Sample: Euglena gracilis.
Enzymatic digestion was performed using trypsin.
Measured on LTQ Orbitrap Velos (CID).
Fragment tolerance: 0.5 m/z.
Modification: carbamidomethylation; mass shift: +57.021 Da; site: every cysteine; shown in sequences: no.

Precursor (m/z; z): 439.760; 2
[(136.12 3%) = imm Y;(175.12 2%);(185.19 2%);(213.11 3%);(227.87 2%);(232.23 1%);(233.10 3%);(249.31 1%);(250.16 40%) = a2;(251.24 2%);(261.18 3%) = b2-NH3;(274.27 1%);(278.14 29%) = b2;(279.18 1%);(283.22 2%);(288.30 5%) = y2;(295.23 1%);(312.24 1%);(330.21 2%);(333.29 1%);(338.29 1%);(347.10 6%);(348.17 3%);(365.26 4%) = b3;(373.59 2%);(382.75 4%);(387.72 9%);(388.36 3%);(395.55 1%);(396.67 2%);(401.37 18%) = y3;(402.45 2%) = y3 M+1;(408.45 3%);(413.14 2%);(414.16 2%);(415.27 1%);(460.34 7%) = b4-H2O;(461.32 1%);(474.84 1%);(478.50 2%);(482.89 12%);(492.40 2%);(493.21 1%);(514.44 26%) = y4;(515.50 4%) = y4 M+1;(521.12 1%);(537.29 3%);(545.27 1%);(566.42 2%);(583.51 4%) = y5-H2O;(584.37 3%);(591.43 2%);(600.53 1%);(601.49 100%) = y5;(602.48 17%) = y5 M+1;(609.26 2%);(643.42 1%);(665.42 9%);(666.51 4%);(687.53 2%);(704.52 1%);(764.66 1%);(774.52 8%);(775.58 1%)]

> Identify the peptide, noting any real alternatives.
  NYSILLR | 0.99

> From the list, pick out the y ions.
y2, y3, y4 and y5.

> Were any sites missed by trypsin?
No missed sites.